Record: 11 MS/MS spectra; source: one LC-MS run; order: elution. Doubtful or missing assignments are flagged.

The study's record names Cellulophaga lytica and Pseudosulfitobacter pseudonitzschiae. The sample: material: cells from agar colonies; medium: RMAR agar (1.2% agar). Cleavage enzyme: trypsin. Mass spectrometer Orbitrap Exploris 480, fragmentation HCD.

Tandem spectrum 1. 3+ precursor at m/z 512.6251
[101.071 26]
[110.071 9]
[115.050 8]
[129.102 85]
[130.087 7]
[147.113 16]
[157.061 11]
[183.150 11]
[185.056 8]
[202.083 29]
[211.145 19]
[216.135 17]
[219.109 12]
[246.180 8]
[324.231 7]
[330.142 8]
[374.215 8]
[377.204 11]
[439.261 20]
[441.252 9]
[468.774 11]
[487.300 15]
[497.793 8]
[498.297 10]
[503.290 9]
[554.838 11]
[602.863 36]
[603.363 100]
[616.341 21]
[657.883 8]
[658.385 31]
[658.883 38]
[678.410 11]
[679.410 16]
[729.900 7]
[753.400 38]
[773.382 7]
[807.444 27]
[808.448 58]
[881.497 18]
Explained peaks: 374.22 (y3 +AQR); 487.30 (y4 +L); 616.34 (y5 +E); 753.40 (y6 +H); 377.20 (y6^2); 881.50 (y7 +K); 441.25 (y7^2); 497.79 (y8^2 +I); 602.86 (y10^2 +PL); 202.08 (b2 +SN); 330.14 (b3 +Q); 657.88 (y11-H2O^2); 658.39 (y11-NH3^2); 185.06 (b2-NH3); 324.23 (internal PLI); 101.07 (Imm-Q); 110.07 (Imm-H); 498.30 (y8^2 isotope); 603.36 (y10^2 isotope); 658.88 (y11-NH3^2 isotope)
Best match: SNQPLIKHELAQR isolated at M+2
P(correct): 99%

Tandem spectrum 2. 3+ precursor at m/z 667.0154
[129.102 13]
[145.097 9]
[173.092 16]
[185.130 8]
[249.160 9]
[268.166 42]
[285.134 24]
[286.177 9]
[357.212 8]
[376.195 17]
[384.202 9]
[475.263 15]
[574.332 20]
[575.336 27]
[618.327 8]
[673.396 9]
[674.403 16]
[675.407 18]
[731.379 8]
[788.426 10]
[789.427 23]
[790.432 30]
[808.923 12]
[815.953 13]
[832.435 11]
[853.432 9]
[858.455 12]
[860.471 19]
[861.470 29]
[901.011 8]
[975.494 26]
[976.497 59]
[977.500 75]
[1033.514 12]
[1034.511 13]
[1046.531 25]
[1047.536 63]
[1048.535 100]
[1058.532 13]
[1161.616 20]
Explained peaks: 1033.51 (y9); 285.13 (b2 +FH); 384.20 (b3 +V); 853.43 (b9); 129.10 (y1-H2O); 286.18 (y5-NH3^2); 1034.51 (y9 isotope)
Best match: FHVGGIAGNISEDNKLEAK
P(correct): 60%

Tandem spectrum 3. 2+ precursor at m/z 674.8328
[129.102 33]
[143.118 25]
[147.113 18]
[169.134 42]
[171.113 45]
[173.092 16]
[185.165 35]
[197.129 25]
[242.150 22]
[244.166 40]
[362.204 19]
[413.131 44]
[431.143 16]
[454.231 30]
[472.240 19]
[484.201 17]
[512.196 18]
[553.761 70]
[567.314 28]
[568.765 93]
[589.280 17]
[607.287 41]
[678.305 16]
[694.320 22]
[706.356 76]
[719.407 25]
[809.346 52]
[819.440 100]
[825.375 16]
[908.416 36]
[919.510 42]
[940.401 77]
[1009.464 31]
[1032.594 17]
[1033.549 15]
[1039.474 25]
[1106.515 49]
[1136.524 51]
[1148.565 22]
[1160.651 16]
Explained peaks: 694.32 (y6); 809.35 (y7 +D); 908.42 (y8 +V); 1009.46 (y9 +T); 1106.52 (y10 +P); 553.76 (y10^2); 589.28 (y11^2 +A); 171.11 (b2 +GI); 242.15 (b3 +A); 143.12 (a2)
Best match: GIAPTVDAMESTR isolated at M+1
P(correct): 99%

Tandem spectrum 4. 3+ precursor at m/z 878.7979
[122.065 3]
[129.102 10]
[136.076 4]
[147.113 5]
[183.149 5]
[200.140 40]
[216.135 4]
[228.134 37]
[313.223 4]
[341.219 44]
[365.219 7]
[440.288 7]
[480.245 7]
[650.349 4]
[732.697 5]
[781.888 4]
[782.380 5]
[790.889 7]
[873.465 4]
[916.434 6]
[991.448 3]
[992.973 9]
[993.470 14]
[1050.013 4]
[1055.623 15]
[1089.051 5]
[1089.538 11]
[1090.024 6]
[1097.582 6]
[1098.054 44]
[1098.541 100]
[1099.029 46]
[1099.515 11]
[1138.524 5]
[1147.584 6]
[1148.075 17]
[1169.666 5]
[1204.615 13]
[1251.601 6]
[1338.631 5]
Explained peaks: 147.11 (y1 +K); 365.22 (y3 +FA); 480.25 (y4 +D); 650.35 (y6 +AV); 228.13 (b2 +NI); 341.22 (b3 +L); 440.29 (b4 +V); 129.10 (y1-H2O); 781.89 (b15-NH3^2); 200.14 (a2); 313.22 (a3); 136.08 (Imm-Y)
Best match: NILVPIGTSTESHETLQYAVDFAK isolated at M+1
P(correct): 80%
Could also be: NILVPIGTSTESHETLQ[Deamidated]YAVDFAK (prob. 5%)
A deamidated peptide is hard to tell from a heavier isotope of the unmodified one.

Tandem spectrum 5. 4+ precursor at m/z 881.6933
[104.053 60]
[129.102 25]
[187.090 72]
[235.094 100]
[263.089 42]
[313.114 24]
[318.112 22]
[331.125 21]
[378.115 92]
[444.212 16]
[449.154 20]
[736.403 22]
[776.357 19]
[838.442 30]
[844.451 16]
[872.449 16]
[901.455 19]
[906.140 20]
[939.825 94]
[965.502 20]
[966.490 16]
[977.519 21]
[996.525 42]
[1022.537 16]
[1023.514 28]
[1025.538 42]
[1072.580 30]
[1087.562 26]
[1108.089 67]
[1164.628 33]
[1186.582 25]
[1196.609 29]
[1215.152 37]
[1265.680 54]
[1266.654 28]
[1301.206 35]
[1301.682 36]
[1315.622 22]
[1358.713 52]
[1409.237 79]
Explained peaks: 736.40 (y7); 966.49 (y9 +TE); 1023.51 (y10 +G); 1186.58 (y11 +Y); 1315.62 (y12 +E); 901.46 (y17^2); 965.50 (y18^2 +K); 1072.58 (y20^2 +TI); 1108.09 (y21^2 +A); 1164.63 (y22^2 +L); 1215.15 (y23^2 +T); 1265.68 (y24^2 +T); 1301.21 (y25^2 +A); 1358.71 (y26^2 +D); 906.14 (y26^3); 1409.24 (y27^2 +T); 939.83 (y27^3); 977.52 (y28^3 +I); 996.53 (y29^3 +G); 1025.54 (y30^3 +S); 1087.56 (y32^3 +DA); 263.09 (b2 +MM); 378.12 (b3 +D); 449.15 (b4 +A); 129.10 (y1-H2O); 235.09 (a2); 318.11 (internal MDA); 331.13 (internal DASG); 104.05 (Imm-M)
Best match: MMDASGITDATTLATIKTSLGKEYGTEGLANSFK isolated at M+1
P(correct): 99%

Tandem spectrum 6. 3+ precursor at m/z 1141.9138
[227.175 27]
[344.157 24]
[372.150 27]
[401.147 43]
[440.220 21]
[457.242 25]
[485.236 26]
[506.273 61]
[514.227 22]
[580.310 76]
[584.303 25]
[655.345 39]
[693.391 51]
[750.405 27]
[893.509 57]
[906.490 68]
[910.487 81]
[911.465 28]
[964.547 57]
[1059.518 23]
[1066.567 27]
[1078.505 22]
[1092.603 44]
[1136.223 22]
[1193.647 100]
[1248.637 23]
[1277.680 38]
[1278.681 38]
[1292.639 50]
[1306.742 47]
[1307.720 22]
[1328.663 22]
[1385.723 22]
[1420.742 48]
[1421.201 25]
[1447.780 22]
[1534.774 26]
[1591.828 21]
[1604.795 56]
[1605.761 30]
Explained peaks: 580.31 (y5); 693.39 (y6 +L); 893.51 (y8 +SI); 964.55 (y9 +A); 1092.60 (y10 +Q); 1193.65 (y11 +T); 1306.74 (y12 +L); 910.49 (y17^2); 1066.57 (y21^2); 1328.66 (y26^2); 1420.74 (y28^2 +AI); 485.24 (b6); 584.30 (b7 +V); 655.35 (b8 +A); 1292.64 (b14); 1604.80 (b18); 1059.52 (b23^2); 750.41 (b9-H2O); 457.24 (a6); 1136.22 (parent-NH3^3); 227.18 (internal LL); 401.15 (internal PMGD)
Best match: LDAGGAVAIASDHNPGSAPMGDLLTQASILGTFQK
P(correct): 90%

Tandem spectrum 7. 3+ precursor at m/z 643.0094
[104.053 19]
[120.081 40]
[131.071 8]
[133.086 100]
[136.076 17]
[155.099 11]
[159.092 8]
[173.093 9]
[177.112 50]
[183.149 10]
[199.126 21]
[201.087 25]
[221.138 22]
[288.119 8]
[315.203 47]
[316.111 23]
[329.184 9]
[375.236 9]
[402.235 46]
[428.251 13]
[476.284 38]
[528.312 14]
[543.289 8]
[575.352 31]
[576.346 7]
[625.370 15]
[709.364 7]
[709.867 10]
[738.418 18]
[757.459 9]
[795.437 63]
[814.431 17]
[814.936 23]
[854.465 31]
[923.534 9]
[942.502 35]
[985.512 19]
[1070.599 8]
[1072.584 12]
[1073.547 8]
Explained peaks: 375.24 (y3 +SLR); 476.28 (y4 +T); 575.35 (y5 +V); 738.42 (y6 +Y); 795.44 (y7 +G); 942.50 (y8 +F); 1073.55 (y9 +M); 329.18 (b3 +KAE); 428.25 (b4 +V); 854.47 (b8); 985.51 (b9 +M); 104.05 (Imm-M); 120.08 (Imm-F); 136.08 (Imm-Y)
Best match: KAEVPLSEMFGYVTSLR
P(correct): 99%

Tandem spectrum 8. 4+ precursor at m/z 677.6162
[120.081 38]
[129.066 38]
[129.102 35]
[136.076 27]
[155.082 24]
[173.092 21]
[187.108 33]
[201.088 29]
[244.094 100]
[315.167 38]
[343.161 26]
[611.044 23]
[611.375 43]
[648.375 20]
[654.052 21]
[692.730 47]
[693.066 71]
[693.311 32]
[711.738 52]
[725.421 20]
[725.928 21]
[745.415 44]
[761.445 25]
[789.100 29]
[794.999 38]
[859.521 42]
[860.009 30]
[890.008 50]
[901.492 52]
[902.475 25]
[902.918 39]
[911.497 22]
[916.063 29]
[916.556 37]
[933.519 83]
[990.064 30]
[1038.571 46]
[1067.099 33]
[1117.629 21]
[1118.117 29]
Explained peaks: 901.49 (y9); 1038.57 (y10 +H); 725.42 (y14^2); 890.01 (y17^2 +SIE); 933.52 (y18^2 +S); 990.06 (y19^2 +L); 692.73 (y20^3 +P); 1067.10 (y21^2 +G); 711.74 (y21^3); 1117.63 (y22^2 +T); 745.42 (y22^3); 789.10 (y23^3 +M); 129.07 (b2 +GA); 244.09 (b3 +D); 343.16 (b4 +V); 129.10 (y1-H2O); 315.17 (a4); 155.08 (internal GP); 693.07 (y20^3 isotope); 725.93 (y14^2 isotope)
Best match: GADVMTGPLSSIEGLLKHPLTDSGLAK
P(correct): 90%

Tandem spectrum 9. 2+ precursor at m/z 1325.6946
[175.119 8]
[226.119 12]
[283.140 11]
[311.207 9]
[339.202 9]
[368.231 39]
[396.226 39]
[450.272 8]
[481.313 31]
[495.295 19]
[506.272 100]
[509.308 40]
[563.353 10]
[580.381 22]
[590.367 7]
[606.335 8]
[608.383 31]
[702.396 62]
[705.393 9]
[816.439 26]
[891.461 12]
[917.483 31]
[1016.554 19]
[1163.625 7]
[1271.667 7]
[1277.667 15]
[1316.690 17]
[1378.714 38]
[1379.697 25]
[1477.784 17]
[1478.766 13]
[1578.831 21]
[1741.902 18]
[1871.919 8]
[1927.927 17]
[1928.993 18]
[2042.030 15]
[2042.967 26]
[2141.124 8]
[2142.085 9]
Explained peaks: 175.12 (y1 +R); 506.27 (y4 +PSF); 702.40 (y6 +PV); 816.44 (y7 +N); 917.48 (y8 +T); 1016.55 (y9 +V); 1163.63 (y10 +F); 1277.67 (y11 +N); 1378.71 (y12 +T); 1477.78 (y13 +V); 1578.83 (y14 +T); 1741.90 (y15 +Y); 226.12 (b3 +GPA); 283.14 (b4 +G); 396.23 (b5 +I); 509.31 (b6 +L); 608.38 (b7 +V); 1271.67 (b13); 590.37 (b7-H2O); 705.39 (b8-NH3); 891.46 (b10-NH3); 368.23 (a5); 481.31 (a6); 580.38 (a7); 1316.69 (parent-NH3^2); 339.20 (internal PAGI)
Best match: GPAGILVNGEYTVTNFVTNPVPSFR isolated at M+1
P(correct): 98%

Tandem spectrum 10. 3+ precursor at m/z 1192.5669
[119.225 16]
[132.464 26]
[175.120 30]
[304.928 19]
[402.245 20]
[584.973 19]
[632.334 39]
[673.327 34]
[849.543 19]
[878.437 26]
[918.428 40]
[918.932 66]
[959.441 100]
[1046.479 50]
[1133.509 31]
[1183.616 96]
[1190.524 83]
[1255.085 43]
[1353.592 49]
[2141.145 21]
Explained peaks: 175.12 (y1 +R); 402.25 (y3 +NL); 632.33 (y5 +TE); 959.44 (y8 +PDD); 1046.48 (y9 +S); 1133.51 (y10 +S); 1190.52 (y11 +G); 1353.59 (y12 +Y); 918.43 (y17^2); 878.44 (b8); 918.93 (y17^2 isotope)
Best match: SSLGWYLASTPLEFADPSGQLYGSSPDDTENLR isolated at M+2
P(correct): 90%

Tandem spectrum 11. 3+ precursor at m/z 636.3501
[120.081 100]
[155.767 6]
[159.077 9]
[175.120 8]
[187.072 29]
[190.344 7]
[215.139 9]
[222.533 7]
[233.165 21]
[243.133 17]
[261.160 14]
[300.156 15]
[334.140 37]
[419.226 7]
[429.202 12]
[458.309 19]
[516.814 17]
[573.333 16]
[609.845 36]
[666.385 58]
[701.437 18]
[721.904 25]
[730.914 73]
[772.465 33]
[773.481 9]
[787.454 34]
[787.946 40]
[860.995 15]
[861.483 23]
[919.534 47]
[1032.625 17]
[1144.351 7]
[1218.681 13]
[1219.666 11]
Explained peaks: 175.12 (y1 +R); 458.31 (y4 +ALV); 573.33 (y5 +D); 701.44 (y6 +K); 772.47 (y7 +A); 919.53 (y8 +F); 1032.63 (y9 +L); 516.81 (y9^2); 1218.68 (y11 +GE); 609.85 (y11^2); 666.39 (y12^2 +L); 730.91 (y13^2 +E); 787.45 (y14^2 +L); 861.00 (y15^2 +F); 187.07 (b2 +AD); 334.14 (b3 +F); 721.90 (y13-H2O^2); 159.08 (a2); 215.14 (internal LE-CO); 233.17 (internal FL-CO); 243.13 (internal LE); 261.16 (internal FL); 300.16 (internal ELG); 120.08 (Imm-F)
Best match: ADFLELGELFAKDALVR
P(correct): 99%